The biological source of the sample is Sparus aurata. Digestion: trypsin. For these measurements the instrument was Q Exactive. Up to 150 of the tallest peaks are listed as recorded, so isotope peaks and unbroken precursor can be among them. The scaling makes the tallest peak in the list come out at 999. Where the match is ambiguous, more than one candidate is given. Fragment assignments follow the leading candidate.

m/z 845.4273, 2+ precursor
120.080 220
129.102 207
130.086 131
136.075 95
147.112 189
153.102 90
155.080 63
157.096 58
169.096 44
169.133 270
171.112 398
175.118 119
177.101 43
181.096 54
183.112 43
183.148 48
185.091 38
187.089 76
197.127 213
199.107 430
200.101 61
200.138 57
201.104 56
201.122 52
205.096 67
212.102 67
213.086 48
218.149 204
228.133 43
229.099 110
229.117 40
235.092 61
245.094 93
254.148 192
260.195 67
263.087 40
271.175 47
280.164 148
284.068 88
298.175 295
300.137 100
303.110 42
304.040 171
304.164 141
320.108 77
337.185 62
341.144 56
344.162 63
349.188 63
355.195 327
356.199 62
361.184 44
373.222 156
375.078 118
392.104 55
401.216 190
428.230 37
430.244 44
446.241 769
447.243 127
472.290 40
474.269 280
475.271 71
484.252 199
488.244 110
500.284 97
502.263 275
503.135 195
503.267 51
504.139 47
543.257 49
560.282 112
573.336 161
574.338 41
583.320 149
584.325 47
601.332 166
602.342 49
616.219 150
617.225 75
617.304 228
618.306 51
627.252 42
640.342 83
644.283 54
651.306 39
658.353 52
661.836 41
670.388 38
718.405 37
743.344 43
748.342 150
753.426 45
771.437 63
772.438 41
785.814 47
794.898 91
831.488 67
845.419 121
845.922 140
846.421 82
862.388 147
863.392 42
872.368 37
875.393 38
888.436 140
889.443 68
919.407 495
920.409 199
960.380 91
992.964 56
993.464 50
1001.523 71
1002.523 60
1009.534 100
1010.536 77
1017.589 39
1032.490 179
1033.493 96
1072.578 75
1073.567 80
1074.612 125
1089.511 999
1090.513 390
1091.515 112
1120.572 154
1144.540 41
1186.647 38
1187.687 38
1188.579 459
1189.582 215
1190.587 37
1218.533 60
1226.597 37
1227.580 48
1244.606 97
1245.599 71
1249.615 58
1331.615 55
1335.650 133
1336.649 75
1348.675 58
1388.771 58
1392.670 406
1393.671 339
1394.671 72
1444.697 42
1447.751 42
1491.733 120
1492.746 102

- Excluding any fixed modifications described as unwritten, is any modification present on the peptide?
  None to report.

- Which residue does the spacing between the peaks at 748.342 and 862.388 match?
  The step is 114.046; asparagine (N) has residue mass 114.043 and matches it.

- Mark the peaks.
  y1 +K 147.11
y2 +A 218.15
y3 +M 349.19
y4 +P 446.24
y5 +N 560.28
y6 +G 617.30
y7 +M 748.34
y8 +N 862.39
y9 +G 919.41
y10 +L 1032.49
y11 +G 1089.51
y12 +V 1188.58
y13 +F 1335.65
y14 +G 1392.67
y15 +V 1491.73
y16^2 +P 794.90
b2 +TP 199.11
b3 +V 298.18
b4 +G 355.20
b5 +F 502.26
b6 +V 601.33
b7 +G 658.35
b8 +L 771.44
b13 1244.61
y1-18 129.10
y1-17 130.09
y2-18 200.14
y2-17 201.12
y4-18 428.23
y5-17 543.26
b2-18 181.10
b3-18 280.16
b4-18 337.19
b5-18 484.25
b6-18 583.32
b7-18 640.34
b8-18 753.43
b13-18 1226.60
b13-17 1227.58
a2 171.11
a5 474.27
a6 573.34
precursor^2 845.42
int(VG) 157.10
int(PV-28) 169.13
int(GF-28) 177.10
int(PV) 197.13
int(PM-28) 201.10
int(GF) 205.10
int(NP) 212.10
int(GLG) 228.13
int(PM) 229.10
int(PVG) 254.15
int(PMA) 300.14
int(GNM) 303.11
int(VGF) 304.16
int(GFVG) 361.18
int(PVGF) 401.22
int(PVGFV) 500.28
immonium F 120.08
b4 iso1 356.20
y4 iso1 447.24
a5 iso1 475.27
b5 iso1 503.27
a6 iso1 574.34
b6-18 iso1 584.33
y6 iso1 618.31
b8 iso1 772.44
precursor^2 iso1 845.92
precursor^2 iso2 846.42
y8 iso1 863.39
y9 iso1 920.41
y10 iso1 1033.49
y11 iso1 1090.51
y11 iso2 1091.52
y12 iso1 1189.58
y12 iso2 1190.59
b13 iso1 1245.60
y13 iso1 1336.65
y14 iso1 1393.67
y14 iso2 1394.67
y15 iso1 1492.75

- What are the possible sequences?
  TPVGFVGLGNMGNPMAK
Conf.: 99%

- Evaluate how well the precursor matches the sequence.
  Error in ppm: +1.3 (calculated m/z 845.4262).

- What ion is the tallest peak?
  m/z: 1089.511 | Ion: y11 | Description: the last 11 residues (GLGNMGNPMAK), charge 1+

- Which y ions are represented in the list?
  y1, y2, y3, y4, y5, y6, y7, y8, y9, y10, y11, y12, y13, y14, y15 and y16.